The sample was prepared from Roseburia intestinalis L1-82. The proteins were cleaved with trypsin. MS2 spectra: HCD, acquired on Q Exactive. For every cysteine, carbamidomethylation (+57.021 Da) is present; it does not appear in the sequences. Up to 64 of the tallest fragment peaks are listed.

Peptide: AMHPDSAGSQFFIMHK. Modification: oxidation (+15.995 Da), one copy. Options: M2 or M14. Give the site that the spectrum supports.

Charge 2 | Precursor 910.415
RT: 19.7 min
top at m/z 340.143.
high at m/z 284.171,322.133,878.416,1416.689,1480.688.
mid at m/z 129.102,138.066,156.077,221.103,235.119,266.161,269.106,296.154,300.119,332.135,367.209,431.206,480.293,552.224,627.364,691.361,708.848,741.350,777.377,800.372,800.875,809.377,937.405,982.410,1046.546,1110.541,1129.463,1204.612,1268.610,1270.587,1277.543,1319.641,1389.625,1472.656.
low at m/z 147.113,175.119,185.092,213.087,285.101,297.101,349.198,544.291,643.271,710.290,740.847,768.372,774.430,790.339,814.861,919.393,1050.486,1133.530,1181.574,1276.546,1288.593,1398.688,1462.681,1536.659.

The modification is assigned to M14: AMHPDSAGSQFFIM[+15.9949]HK. b3 at 340.143, y3 at 431.206 and y13 at 1480.688 can be matched with the modification on M14, but not with it on M2.

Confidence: 0.99
Identified fragments: 129.102 [y1-H2O] | 147.113 [y1] | 185.092 [internal PD-CO] | 213.087 [internal PD] | 235.119 [internal HP] | 266.161 [y2-H2O] | 269.106 [internal MH] | 284.171 [y2] | 285.101 [internal M[+15.9949]H] | 300.119 [internal PDS] | 322.133 [b3-H2O] | 340.143 [b3] | 367.209 [y3-CH4SO] | 431.206 [y3] | 480.293 [y4-CH4SO] | 544.291 [y4] | 552.224 [b5] | 627.364 [y5-CH4SO] | 691.361 [y5] | 708.848 [y13-CH4SO++] | 710.290 [b7] | 740.847 [y13++] | 774.430 [y6-CH4SO] | 777.377 [y14-CH4SO++] | 800.372 [y14-H2O++] | 800.875 [y14-H2O++ iso1] | 809.377 [y14++] | 878.416 [precursor-CH4SO++] | 982.410 [b10] | 1046.546 [y9-CH4SO] | 1110.541 [y9] | 1129.463 [b11] | 1181.574 [y10] | 1204.612 [y11-CH4SO] | 1268.610 [y11] | 1276.546 [b12] | 1277.543 [b12 iso1] | 1319.641 [y12-CH4SO] | 1389.625 [b13] | 1416.689 [y13-CH4SO] | 1462.681 [y13-H2O] | 1472.656 [b14-CH4SO] | 1480.688 [y13] | 1536.659 [b14]